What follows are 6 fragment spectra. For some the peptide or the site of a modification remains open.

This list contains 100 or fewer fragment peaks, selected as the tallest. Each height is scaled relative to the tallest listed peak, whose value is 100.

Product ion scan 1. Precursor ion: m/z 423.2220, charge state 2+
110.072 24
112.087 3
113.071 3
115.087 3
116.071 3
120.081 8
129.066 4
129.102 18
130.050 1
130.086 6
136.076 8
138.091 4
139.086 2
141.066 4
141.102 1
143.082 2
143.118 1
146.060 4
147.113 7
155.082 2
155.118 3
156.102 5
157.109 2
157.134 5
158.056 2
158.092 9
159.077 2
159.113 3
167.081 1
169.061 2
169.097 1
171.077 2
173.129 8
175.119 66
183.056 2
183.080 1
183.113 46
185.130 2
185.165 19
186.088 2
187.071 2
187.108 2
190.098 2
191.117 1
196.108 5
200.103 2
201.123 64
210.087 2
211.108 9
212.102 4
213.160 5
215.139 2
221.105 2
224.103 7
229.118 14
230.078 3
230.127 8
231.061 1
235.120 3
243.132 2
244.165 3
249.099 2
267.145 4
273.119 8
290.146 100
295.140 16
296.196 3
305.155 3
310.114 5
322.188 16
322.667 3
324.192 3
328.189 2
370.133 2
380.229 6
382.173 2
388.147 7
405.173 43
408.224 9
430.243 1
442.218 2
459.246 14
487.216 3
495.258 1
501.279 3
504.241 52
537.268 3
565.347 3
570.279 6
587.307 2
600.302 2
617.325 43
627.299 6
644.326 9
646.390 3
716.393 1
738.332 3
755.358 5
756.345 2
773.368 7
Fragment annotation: y1+ +R 175.119, y2+ +D 290.146, y3+ +D 405.173, y4+ +V 504.241, y5+ +I 617.325, y6+ +V 716.393, b2+ +EV 229.118, y1-H2O+ 157.109, y1-NH3+ 158.092, y2-NH3+ 273.119, y3-NH3+ 388.147, y4-NH3+ 487.216, y5-NH3+ 600.302, b2-H2O+ 211.108, b3-H2O+ 324.192, a2+ 201.123, int VI-CO 185.165, int VI 213.160, int DD 231.061, int IVD 328.189, R-NH3 immonium 112.087
Match: EVIVDDR, probable; EVLVDDR, outside chance
Bonds covered: 6 of 6; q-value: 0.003

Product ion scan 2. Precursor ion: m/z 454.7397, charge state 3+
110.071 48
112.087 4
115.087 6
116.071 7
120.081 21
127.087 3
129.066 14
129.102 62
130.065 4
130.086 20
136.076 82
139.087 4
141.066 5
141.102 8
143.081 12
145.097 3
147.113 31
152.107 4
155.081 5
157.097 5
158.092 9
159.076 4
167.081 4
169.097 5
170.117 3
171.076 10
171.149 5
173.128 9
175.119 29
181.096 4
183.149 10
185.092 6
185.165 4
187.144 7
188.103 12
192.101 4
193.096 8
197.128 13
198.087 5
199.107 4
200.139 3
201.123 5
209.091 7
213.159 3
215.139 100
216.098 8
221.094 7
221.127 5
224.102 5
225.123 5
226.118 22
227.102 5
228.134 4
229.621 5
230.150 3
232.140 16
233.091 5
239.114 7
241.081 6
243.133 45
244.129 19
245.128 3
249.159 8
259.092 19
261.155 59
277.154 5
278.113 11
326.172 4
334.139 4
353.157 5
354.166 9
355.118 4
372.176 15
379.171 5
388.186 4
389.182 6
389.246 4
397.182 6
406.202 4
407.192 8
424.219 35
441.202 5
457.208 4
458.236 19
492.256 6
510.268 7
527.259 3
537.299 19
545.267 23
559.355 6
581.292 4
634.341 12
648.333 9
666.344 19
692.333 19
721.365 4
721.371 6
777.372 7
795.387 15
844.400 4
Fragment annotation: no ion series assigned
Match: unidentified

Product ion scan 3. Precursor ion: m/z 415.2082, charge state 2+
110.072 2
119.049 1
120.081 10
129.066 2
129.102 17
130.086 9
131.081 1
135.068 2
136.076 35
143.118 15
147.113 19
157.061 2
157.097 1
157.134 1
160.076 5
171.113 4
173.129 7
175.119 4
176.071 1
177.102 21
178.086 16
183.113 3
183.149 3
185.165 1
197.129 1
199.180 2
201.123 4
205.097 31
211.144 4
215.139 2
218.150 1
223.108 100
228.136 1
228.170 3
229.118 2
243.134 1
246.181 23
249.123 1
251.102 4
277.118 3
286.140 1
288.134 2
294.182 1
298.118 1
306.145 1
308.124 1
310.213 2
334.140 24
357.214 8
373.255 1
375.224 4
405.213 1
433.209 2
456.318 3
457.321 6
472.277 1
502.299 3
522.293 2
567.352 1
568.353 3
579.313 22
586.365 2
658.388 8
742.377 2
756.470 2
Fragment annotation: y1+ +K 147.113, y2+ +V 246.181, y3+ +E 375.224, y4+ +F 522.293, y5+ +G 579.313, y6+ +Y 742.377, b2+ +SY 251.102, b3+ +G 308.124, y1-H2O+ 129.102, y1-NH3+ 130.086, y2-H2O+ 228.170, y3-H2O+ 357.214, a2+ 223.108, int GF-CO 177.102, int EV-CO 201.123, int GF 205.097, int EV 229.118, int FE-CO 249.123, int FE 277.118, int GFE 334.140, int GFEV 433.209, F immonium 120.081, Y immonium 136.076
Match: SYGFEVK, probable
Bonds covered: 6 of 6; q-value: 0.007

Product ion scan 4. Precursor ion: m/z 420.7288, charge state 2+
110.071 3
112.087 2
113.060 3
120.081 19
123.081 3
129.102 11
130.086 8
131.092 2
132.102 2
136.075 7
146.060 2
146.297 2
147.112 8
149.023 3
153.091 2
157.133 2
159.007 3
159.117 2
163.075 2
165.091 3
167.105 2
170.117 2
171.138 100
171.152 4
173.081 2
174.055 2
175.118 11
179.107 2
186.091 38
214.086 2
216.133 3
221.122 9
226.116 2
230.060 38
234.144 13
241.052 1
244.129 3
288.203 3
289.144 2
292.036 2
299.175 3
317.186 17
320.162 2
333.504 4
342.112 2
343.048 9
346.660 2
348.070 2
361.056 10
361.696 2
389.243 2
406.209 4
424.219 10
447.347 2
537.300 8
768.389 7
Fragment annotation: no ion series assigned
Match: no reliable match

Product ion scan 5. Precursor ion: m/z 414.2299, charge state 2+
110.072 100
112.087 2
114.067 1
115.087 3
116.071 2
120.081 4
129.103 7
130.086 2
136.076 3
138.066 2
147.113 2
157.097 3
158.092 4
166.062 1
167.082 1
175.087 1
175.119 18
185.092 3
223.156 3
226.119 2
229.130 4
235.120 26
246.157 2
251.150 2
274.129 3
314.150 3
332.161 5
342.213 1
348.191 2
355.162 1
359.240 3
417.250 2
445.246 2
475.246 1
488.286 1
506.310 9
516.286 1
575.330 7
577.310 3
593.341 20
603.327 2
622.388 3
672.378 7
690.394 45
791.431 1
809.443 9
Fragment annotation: y1+ +R 175.119, y2+ +A 246.157, y3+ +I 359.240, y4+ +F 506.310, y5+ +S 593.341, y6+ +P 690.394, b2+ +HP 235.120, y1-NH3+ 158.092, y2-NH3+ 229.130, y3-NH3+ 342.213, y5-H2O+ 575.330, y6-H2O+ 672.378, int PS-CO 157.097, int PS-H2O 167.082, int PS 185.092, int PSF-H2O 314.150, int PSF 332.161, int SFI 348.191, int PSFI 445.246, int PSFIA 516.286, H immonium 110.072, R-NH3 immonium 112.087, F immonium 120.081
Match: HPSFIAR, secure
Bonds covered: 6 of 6; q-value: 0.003

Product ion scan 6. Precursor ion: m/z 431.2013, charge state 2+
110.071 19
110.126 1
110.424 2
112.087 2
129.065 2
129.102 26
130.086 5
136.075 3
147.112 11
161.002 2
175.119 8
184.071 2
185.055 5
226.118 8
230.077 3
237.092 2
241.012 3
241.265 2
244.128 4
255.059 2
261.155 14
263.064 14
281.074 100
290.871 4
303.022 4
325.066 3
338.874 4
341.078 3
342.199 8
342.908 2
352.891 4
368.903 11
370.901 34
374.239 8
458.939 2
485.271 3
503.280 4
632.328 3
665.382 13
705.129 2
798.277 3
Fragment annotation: y1+ +K 147.112, y2+ +N 261.155, y3+ +L 374.239, y4+ +E 503.280, y5+ +E 632.328, b2+ +ND 230.077, y1-H2O+ 129.102, y1-NH3+ 130.086, y2-NH3+ 244.128, y4-H2O+ 485.271
Match: NDEELNK, probable
Bonds covered: 5 of 6; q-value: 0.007

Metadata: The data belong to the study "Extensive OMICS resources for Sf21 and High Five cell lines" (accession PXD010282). The study's record names Spodoptera frugiperda and Trichoplusia ni. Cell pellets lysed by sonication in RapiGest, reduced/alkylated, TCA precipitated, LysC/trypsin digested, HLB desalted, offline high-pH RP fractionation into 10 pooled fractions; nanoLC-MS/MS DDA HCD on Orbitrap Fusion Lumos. Protease: trypsin. Where isotope peaks gave a fragment's charge, it was converted to its singly charged m/z.